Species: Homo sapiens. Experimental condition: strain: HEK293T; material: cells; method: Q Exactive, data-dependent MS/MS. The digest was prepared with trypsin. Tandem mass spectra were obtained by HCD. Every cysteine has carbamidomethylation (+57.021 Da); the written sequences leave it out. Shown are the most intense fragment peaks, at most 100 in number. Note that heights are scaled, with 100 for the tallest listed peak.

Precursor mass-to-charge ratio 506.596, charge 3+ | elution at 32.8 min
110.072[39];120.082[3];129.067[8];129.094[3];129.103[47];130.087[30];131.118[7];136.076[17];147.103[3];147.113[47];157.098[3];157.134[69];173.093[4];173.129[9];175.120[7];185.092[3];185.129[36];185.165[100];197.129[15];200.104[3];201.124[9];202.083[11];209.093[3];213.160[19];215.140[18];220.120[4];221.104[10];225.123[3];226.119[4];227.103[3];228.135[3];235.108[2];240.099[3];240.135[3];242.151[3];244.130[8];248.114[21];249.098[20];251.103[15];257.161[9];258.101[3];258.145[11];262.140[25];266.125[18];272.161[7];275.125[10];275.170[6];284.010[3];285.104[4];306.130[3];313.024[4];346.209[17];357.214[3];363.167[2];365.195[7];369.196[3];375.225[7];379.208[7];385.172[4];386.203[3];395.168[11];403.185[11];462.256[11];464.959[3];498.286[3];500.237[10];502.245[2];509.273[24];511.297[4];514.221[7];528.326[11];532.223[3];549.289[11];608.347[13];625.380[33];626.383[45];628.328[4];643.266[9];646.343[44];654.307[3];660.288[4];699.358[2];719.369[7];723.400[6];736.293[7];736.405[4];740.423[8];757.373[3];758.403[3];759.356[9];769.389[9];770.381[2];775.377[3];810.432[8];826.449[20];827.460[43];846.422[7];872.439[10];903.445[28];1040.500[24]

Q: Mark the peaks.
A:
147.113 → y1 +K
262.140 → y2 +D
375.225 → y3 +L
462.256 → y4 +S
549.289 → y5 +S
646.343 → y6 +P
846.422 → y8 +AE
903.445 → y9 +G
1040.500 → y10 +H
213.160 → b2 +LV
872.439 → b8
129.103 → y1-H2O
130.087 → y1-NH3
244.130 → y2-H2O
357.214 → y3-H2O
628.328 → y6-H2O
757.373 → y7-H2O
185.165 → a2
266.125 → int HGA
365.195 → int VQH
385.172 → int AEPS
395.168 → int HGAE
403.185 → int QHH
500.237 → int PSSLD
110.072 → H immonium

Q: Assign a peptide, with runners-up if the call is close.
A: LVQHHGAEPSSLDK, secure

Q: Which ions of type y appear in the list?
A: y1, y2, y3, y4, y5, y6, y8, y9 and y10.

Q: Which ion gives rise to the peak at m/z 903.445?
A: The annotation at m/z 903.445 is y9, which stands for the last 9 residues (GAEPSSLDK), charge 1+.

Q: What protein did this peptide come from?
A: Storkhead-box protein 2 (STOX2, Q9P2F5), residues 680 to 693.